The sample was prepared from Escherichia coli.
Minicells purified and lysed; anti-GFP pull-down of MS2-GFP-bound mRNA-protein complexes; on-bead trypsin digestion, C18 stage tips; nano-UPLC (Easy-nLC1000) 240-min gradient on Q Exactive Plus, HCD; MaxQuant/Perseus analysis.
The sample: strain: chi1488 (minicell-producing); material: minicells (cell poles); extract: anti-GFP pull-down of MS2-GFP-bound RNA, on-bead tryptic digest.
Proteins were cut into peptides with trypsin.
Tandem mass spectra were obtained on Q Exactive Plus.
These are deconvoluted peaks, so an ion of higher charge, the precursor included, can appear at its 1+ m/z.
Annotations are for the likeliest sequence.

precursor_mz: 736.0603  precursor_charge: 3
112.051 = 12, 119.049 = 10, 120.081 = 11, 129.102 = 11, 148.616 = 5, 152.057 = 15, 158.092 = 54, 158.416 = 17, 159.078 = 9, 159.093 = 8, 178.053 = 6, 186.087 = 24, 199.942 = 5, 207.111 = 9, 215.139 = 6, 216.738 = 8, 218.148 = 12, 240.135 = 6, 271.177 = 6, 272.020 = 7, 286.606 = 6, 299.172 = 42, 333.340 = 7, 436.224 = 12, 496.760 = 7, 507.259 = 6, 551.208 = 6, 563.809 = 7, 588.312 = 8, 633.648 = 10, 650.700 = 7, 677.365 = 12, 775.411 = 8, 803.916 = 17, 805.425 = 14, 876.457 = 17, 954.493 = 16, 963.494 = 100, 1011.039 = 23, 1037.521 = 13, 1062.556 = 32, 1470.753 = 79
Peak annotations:
y2 218.148
y4 436.224
y6 677.365
y7 805.425
y8 876.457
y9 963.494
y10 1062.556
y18++ 954.493
y19++ 1011.039
b2 186.087
b3 299.172
y1-H2O 129.102
b10-H2O++ 507.259
b11-H2O++ 563.809
a2 158.092
a3 271.177
internal TL 215.139
immonium F 120.081
Candidates, best first: {"NALANNGKFTLVSAQQLSMAK": "strong"}
Elemental formula: C95H160N28O30S | Calculated monoisotopic mass: 2205.1576 Da | Mass error: +0.7 ppm | Matched intensity: 59% | Cleavages seen: 9 of 20 | Protein match: Penicillin-binding protein activator LpoB (lpoB, P0AB39) | Position in protein: 127-147 | Protein's organism: Escherichia coli | Observed mass: 2205.159 Da